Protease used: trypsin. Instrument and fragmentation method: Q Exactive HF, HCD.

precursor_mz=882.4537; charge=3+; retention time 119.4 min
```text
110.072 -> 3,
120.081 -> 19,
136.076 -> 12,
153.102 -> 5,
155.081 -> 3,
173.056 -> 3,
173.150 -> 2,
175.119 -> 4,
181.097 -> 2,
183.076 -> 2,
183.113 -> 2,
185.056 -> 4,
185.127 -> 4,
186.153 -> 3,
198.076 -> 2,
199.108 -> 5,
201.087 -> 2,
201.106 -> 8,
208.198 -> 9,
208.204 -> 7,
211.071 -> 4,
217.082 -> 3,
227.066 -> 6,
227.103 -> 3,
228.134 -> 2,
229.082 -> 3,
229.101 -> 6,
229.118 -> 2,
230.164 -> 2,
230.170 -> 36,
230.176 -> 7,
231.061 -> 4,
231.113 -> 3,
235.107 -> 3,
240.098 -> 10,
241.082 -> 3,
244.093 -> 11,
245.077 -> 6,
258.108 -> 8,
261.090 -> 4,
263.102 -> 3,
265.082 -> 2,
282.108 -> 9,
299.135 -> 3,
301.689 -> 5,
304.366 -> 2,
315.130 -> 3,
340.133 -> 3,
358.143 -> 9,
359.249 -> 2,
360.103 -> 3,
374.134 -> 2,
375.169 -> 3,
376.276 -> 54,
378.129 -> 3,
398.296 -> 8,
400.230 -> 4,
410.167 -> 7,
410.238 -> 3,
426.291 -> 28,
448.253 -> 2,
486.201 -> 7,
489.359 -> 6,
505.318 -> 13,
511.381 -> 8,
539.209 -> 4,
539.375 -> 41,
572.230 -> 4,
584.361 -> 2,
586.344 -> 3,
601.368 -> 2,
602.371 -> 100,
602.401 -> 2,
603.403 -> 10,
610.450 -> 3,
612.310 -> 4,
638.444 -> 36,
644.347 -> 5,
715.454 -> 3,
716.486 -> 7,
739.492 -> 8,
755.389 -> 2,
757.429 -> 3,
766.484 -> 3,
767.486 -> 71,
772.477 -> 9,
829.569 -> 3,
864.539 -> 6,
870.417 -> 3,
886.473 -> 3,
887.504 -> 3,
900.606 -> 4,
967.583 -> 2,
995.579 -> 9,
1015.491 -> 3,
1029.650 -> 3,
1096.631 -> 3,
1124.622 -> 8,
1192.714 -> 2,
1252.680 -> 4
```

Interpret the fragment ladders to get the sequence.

Precursor neutral mass is 2644.339 Da (m/z 882.4537, charge state 3+).

y series, C-terminal residue first, counted from water plus a proton (19.018):
y1 376.276: +357.258 = K(+229.16)
y2 505.318: +129.042 = E
y3 602.371: +97.053 = P
y4 715.454: +113.083 = L/I
y5 772.477: +57.023 = G
y6 887.504: +115.027 = D
Whole peptide (MH+) minus the last y ion: 1757.84 = a stretch that the mass alone does not identify

The b series is read from the N-terminus and starts from a proton (1.007):
b2 426.291: +425.284 = a gap, perhaps P + V, after taking off the terminal +229.16
b3 539.375: +113.084 = L/I
b4 638.444: +99.069 = V
b5 767.486: +129.042 = E
b6 864.539: +97.053 = P
b7 995.579: +131.040 = M
b8 1124.622: +129.043 = E
b9 1252.680: +128.058 = Q

b 1252.680 plus y 887.504 differs from the neutral mass plus two protons by 506.17 = a stretch that the mass alone does not identify

What the steps support is [425.284 Da]LVEPMEQ[506.17 Da]DGLPEK[TMT6plex]; they leave the rest open. L is written for L/I.

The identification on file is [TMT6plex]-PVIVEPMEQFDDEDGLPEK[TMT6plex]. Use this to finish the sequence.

425.284 Da is [TMT6plex]-PV, whose residues add up to 425.284.
506.17 Da is FDDE, whose residues add up to 506.165.
The peptide's calculated mass is 2644.335 Da.

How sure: 0.99
Assigned peaks: 602.371 y3; 767.486 b5; 376.276 y1; 539.375 b3; 230.170 tag ion; 638.444 b4; 426.291 b2; 120.081 immonium F; 505.318 y2; 240.098 EQ-H2O internal; 772.477 y5; 995.579 b7; 358.143 EPM internal; 398.296 a2; 201.106 PM-CO internal; 258.108 EQ internal; 739.492 a5; 511.381 a3; 1124.622 b8; 486.201 PMEQ internal; 245.077 DE internal; 864.539 b6; 229.101 PM internal; 227.066 DE-H2O internal; 301.689 y3 2+; 199.108 EP-CO internal; 1252.680 b9; 261.090 ME internal; 231.061 DD internal; 610.450 a4; 378.129 FDD internal; 360.103 DDE internal; 227.103 EP internal; 887.504 y6; 173.056 DG internal; 263.102 FD internal; 1096.631 a8; 715.454 y4; 217.082 DE-CO internal; 340.133 EPM-H2O internal; 235.107 FD-CO internal; 229.118 VE internal; 584.361 y3-H2O; 359.249 y1-NH3; 967.583 a7